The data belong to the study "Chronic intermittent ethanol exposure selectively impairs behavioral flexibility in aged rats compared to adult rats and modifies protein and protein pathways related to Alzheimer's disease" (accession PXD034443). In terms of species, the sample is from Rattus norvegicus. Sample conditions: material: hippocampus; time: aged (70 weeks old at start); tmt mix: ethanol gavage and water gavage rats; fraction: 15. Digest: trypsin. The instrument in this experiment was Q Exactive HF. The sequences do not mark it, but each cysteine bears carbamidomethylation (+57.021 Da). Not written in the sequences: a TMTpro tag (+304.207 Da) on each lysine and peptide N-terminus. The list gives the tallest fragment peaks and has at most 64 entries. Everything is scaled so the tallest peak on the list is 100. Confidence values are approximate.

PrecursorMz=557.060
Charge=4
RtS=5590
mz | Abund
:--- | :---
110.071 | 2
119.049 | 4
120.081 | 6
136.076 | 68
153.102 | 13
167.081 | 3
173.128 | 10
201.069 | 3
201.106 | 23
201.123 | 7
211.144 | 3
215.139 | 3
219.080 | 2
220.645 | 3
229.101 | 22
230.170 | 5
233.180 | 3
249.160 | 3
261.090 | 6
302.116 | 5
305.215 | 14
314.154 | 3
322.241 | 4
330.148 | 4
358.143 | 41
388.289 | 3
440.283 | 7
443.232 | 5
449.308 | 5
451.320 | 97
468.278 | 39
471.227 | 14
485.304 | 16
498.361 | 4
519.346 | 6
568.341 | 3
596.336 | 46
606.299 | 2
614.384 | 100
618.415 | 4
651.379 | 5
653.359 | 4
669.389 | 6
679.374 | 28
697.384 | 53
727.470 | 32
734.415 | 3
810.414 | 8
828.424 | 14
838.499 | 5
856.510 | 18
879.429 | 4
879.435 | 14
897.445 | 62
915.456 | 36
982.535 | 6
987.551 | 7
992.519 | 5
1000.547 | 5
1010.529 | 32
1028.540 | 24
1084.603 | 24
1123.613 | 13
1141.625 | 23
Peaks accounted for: 136.076 imm Y, 173.128 internal SI-CO, 201.069 internal MS-H2O, 201.106 internal PM-CO, 201.123 internal SI, 211.144 internal LP, 219.080 internal MS, 229.101 internal PM, 261.090 internal ME, 305.215 cleaved tag, 358.143 internal PME, 440.283 a1, 451.320 y1, 468.278 b1, 471.227 internal LPME, 568.341 a2, 596.336 b2, 614.384 y2, 669.389 a3, 679.374 b3-H2O, 697.384 b3, 727.470 y3, 810.414 b4-H2O, 828.424 b4, 838.499 y4-H2O, 856.510 y4, 897.445 b5-H2O, 915.456 b5, 987.551 y5, 1000.547 a6, 1010.529 b6-H2O, 1028.540 b6, 1084.603 y6, 1123.613 b7-H2O, 1141.625 b7
Call: YQTMSILPMELYK (0.99)
Formula: C90[13C]14H167N17[15N]4O27S2; Matched intensity: 86%; Bonds covered: 12 of 12; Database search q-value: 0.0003; Source protein: Ras/Rap GTPase-activating protein SynGAP (Syngap1, Q9QUH6); Measured neutral mass: 2224.211 Da; Stretches of unproven order: none